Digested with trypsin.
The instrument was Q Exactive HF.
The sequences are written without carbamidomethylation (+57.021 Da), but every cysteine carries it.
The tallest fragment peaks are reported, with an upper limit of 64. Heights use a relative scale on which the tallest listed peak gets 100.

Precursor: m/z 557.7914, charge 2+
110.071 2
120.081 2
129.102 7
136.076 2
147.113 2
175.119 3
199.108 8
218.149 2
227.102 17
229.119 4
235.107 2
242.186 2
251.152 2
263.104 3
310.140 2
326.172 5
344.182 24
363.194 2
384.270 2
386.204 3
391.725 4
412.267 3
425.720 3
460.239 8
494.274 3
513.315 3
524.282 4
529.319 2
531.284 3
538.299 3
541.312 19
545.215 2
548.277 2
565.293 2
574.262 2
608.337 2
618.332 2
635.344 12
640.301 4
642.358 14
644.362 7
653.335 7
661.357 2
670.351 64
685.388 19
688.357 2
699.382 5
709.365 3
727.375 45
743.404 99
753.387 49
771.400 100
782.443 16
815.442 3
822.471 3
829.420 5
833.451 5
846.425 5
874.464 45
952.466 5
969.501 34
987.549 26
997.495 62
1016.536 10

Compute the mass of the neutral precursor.
M = (m/z − 1.00728) × 2 = 1113.568 Da.

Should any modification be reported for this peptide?
None.

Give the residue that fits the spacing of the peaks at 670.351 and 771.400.
Observed difference: 101.049. Matching residue: threonine (T). Residue mass: 101.048.

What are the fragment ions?
ion	m/z
int(TP)	199.108
int(PE)	227.102
y2-H2O	229.119
y3-H2O	326.172
y3	344.182
a4	384.270
b7(2+)	386.204
b4	412.267
a5	513.315
b5-NH3	524.282
b5	541.312
a6	642.358
b6	670.351
a7	743.404
b7-H2O	753.387
b7	771.400
a9	969.501
b9	997.495

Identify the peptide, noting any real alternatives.
1) RVGVEETPEV, 99%

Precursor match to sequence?
m/z calculated: 557.7906. Resulting error: +1.5 ppm.